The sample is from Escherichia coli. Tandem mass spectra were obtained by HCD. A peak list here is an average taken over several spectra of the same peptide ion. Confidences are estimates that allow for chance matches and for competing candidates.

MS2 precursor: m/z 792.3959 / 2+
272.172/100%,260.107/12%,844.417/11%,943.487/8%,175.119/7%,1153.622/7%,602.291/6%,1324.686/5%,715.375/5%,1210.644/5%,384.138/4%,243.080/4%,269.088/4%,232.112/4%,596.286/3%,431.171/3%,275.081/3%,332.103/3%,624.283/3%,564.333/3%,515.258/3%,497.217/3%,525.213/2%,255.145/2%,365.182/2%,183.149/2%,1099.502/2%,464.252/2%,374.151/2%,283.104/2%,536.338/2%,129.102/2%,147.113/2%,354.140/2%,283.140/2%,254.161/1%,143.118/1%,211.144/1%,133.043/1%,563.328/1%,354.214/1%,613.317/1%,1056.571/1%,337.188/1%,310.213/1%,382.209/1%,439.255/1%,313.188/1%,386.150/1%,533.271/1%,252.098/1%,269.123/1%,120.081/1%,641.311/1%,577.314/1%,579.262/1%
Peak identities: y1+ 175.119; y2+ 272.172; y5+ 515.258; y6+ 602.291; y7+ 715.375; y8+ 844.417; y9+ 943.487; y10+ 1056.571; y11+ 1153.622; y11++ 577.314; y12+ 1210.644; y13+ 1324.686; b2+ 260.107; b3+ 374.151; b4+ 431.171; b6+ 641.311; y2-H2O+ 254.161; y2-NH3+ 255.145; b6-NH3+ 624.283; a2+ 232.112; a6+ 613.317; int. PI-CO 183.149; int. PI 211.144; int. NGP 269.123; int. C(+57.02)N 275.081; int. PIV 310.213; int. C(+57.02)NG 332.103; int. NGPI 382.209; int. PIVE 439.255; C(cam) immonium 133.043
Peptide candidates:
* VC(+57.02)NGPIVEISGADPR: 0.99
Theoretical neutral mass: 1582.7773 Da; Protein's organism: Escherichia coli; Residues whose order the peaks leave open: V1-C2, G11-D13